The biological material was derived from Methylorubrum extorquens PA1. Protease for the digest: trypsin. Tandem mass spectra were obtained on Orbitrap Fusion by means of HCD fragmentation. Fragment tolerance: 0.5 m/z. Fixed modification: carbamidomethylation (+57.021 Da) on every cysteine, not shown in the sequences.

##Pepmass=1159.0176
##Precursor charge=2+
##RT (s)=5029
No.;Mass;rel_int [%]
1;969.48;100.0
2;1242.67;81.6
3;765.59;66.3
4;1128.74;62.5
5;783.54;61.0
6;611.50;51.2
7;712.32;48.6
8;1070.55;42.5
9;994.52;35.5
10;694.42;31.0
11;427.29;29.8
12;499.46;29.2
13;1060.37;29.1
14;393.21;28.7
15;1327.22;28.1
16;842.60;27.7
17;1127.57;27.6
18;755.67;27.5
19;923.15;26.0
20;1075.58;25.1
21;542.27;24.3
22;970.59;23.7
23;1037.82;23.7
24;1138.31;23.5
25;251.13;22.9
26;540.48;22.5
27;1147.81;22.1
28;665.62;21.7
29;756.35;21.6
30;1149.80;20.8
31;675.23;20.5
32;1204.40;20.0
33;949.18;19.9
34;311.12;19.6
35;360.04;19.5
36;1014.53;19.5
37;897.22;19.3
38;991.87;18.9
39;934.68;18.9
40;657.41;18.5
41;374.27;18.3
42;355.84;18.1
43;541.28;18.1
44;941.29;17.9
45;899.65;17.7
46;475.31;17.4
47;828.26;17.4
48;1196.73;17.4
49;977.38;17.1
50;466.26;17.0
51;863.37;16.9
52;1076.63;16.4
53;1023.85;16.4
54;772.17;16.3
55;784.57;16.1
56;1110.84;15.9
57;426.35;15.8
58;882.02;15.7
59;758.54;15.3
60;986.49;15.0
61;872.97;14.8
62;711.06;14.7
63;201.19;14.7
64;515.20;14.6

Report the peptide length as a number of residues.
Residues: 22.

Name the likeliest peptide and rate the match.
HLAAFATAWTGDPTLDDDEEAA [0.99]

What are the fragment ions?
b9 at 969.48, b12 at 1242.67, b8 at 783.54, b6 at 611.50, b7 at 712.32, b10 at 1070.55, b7-H2O at 694.42, b4 at 393.21, b11 at 1127.57, y10 at 1075.58, b9 isotope at 970.59, b2 at 251.13, y10 isotope at 1076.63, b8 isotope at 784.57

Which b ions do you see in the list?
b2, b4, b6, b7, b8, b9, b10, b11 and b12.

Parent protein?
Uncharacterized protein (BK022_00450, A0A1S1PE65), residues 82 to 103.